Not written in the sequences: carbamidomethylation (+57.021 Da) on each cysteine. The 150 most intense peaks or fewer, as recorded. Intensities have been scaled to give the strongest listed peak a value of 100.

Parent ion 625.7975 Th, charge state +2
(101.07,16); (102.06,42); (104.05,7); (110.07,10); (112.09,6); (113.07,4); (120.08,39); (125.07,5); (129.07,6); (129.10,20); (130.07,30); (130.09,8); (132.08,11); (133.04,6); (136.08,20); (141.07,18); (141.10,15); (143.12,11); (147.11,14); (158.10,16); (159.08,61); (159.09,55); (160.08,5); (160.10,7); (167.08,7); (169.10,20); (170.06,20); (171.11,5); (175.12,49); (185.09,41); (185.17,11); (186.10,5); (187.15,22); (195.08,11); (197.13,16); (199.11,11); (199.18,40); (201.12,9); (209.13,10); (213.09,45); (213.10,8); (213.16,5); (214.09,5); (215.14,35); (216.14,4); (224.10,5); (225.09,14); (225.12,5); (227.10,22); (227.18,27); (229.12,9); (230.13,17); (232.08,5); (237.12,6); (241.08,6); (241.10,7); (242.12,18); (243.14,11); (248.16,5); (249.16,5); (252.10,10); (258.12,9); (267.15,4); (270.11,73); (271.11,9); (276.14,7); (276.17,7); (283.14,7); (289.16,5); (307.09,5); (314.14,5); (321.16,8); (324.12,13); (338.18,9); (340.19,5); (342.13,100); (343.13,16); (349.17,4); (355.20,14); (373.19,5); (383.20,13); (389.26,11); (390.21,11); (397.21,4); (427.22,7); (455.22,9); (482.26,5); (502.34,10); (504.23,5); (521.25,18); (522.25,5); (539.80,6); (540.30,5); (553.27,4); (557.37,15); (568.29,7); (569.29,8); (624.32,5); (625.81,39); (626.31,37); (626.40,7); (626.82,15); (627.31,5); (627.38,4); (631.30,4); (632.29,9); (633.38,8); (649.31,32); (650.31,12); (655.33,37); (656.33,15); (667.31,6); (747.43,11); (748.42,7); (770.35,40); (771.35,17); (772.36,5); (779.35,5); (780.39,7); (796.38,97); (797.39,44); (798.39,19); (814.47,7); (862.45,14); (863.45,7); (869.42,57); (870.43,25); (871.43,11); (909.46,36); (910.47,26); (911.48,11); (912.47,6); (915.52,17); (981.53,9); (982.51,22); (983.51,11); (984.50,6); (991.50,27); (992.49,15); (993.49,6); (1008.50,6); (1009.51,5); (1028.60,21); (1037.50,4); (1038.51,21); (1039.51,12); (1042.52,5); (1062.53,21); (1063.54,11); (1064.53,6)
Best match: DPEIFQMTNR
P(correct): 0.99
Chemical formula: C53H83N15O18S
Precursor mass error: +3.5 ppm
Bond coverage: 8 of 9
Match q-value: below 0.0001
From protein: Protein PNS1 (PNS1, Q5AB93)
Position in protein: 488-497
Protein's organism: Candida albicans
Precursor neutral mass: 1249.580 Da
Stretches of unproven order: D1-P2
Peak labels: y1 +R 175.12; y2 +N 289.16; y3 +T 390.21; y4 +M 521.25; y5 +Q 649.31; y6 +F 796.38; y7 +I 909.46; y8 +E 1038.51; b2 +DP 213.09; b3 +E 342.13; b4 +I 455.22; y3-NH3 373.19; y4-NH3 504.23; y5-H2O 631.30; y5-NH3 632.29; y6-NH3 779.35; b2-H2O 195.08; b3-H2O 324.12; a2 185.09; a3 314.14; a4 427.22; int. PEI 340.19; immonium Q 101.07; immonium E 102.06; immonium M 104.05; immonium R-NH3 112.09; immonium F 120.08; a2 isotope 186.10; b2 isotope 214.09; b3 isotope 343.13; y4 isotope 522.25; y5 isotope 650.31; y6 isotope 797.39; y6 2nd isotope 798.39; y7 isotope 910.47; y7 2nd isotope 911.48; y8 isotope 1039.51

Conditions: Sample: Candida albicans. The study examines how loss of the main mitochondrial RNA-degrading complex (mtEXO) changes the mitochondrial proteome of Candida albicans. Proteins from mitochondria isolated from mutant and control strains were compared by LC-MS/MS. Proteins were subjected to digestion with trypsin. Mass spectrometer LTQ Orbitrap Elite, fragmentation HCD.